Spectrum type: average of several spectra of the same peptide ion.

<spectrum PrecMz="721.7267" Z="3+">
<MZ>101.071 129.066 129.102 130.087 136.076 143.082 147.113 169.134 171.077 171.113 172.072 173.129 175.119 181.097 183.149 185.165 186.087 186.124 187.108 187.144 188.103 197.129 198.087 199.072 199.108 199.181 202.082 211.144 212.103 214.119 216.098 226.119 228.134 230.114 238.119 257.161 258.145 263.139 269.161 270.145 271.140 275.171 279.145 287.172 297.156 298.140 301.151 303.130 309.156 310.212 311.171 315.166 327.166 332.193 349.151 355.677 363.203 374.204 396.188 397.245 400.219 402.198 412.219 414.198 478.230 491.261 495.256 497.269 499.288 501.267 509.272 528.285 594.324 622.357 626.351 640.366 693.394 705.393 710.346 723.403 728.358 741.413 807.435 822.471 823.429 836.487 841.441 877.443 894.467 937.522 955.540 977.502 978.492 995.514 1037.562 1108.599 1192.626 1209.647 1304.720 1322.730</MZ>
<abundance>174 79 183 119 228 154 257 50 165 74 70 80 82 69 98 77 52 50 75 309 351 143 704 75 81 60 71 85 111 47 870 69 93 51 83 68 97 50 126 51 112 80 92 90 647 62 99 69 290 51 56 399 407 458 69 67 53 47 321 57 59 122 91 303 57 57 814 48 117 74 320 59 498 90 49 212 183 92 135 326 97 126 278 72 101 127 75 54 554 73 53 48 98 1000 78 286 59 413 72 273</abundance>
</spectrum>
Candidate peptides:
1) NTVPTQSILTITSNVVYGQK (0.99)
Mods: none
Elemental formula: C95H159N25O32
Share of listed intensity explained: 75%
Order not shown by the fragments: N1-T2, T5-S7
Matched peaks:
995.514,y9+
216.098,b2+
495.256,y4+
198.087,b2-H2O+
297.156,b3-H2O+
894.467,y8+
594.324,y5+
332.193,y3+
1209.647,y11+
327.166,internal PTQ
315.166,b3+
188.103,a2+
414.198,internal PTQS
309.156,internal PTQ-H2O
1108.599,y10+
807.435,y7+
1322.730,y12+
147.113,y1+
136.076,immonium Y
640.366,internal PTQSIL
129.102,y1-H2O+
693.394,y6+
101.071,immonium Q
197.129,internal VP
710.346,b7-H2O+
402.198,internal TSNV
130.087,y1-NH3+
212.103,internal TQ-H2O
823.429,b8-H2O+
301.151,internal SNV
978.492,y9-NH3+
728.358,b7+
258.145,y2-NH3+
412.219,b4+
287.172,a3+
199.108,internal PT
275.171,y2+
1037.562,b10-H2O+
199.072,b2-NH3+
841.441,b8+
171.113,internal PT-CO
1304.720,y12-H2O+
202.082,internal SN
181.097,internal PT-H2O
349.151,internal YGQ
303.130,internal TSN
257.161,y2-H2O+
298.140,b3-NH3+
1192.626,y11-NH3+
400.219,internal SNVV
478.230,y4-NH3+
877.443,y8-NH3+
186.087,internal GQ
230.114,internal TQ
169.134,internal VP-CO
263.139,internal VY
186.124,internal NV-CO
977.502,y9-H2O+
214.119,internal NV

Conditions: The sample analysed here came from Escherichia coli. Tandem mass spectra were obtained by HCD.